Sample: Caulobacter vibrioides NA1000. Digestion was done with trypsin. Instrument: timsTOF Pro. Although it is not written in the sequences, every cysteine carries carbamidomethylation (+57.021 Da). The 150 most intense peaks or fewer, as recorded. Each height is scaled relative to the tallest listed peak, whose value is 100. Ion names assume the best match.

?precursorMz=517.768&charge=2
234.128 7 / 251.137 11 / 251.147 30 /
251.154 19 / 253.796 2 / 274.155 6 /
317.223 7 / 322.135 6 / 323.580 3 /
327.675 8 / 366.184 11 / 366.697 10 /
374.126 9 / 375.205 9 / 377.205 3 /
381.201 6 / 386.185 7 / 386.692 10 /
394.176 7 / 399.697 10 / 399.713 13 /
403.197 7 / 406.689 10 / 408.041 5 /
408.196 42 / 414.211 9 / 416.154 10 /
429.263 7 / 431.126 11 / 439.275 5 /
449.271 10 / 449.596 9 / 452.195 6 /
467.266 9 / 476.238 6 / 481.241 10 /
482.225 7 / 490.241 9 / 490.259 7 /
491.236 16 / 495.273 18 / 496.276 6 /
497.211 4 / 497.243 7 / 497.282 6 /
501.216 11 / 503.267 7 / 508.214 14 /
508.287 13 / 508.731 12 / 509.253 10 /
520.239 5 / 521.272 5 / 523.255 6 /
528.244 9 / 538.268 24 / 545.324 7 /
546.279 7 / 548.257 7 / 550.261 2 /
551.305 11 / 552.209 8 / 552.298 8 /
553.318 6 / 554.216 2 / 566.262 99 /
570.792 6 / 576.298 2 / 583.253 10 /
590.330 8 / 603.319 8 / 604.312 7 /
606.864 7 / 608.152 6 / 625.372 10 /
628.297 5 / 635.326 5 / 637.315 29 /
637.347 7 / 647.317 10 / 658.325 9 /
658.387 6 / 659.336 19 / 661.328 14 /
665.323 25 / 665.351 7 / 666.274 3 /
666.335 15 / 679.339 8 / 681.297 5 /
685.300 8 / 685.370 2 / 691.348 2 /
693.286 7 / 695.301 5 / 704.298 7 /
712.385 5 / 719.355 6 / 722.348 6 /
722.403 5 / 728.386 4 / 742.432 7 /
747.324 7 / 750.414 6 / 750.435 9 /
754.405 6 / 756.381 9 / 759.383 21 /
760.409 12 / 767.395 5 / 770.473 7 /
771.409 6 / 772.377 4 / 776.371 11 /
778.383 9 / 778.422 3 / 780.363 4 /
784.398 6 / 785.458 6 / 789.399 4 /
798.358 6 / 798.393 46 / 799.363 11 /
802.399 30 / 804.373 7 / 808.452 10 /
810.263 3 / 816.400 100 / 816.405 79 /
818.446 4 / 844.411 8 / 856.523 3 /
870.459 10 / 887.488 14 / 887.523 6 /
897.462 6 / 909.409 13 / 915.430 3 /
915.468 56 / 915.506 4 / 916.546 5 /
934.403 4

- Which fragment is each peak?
  377.205 y4, 784.398 y7 +PFY, 251.147 b2 +LH, 495.273 b4 +PF, 658.325 b5 +Y, 759.383 b6 +T, 816.405 b7 +G, 915.468 b8 +V, 798.393 b7-H2O, 399.697 b7-H2O++, 897.462 b8-H2O, 509.253 prec-NH3++, 566.262 int(PFYTG), 496.276 b4 13C

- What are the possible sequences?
  LHPFYTGVT
Confidence in the match: probable

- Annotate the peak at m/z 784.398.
  The ion observed at m/z 784.398 is y7. It represents the last 7 residues (PFYTGVT), charge 1+.

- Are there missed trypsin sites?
  No.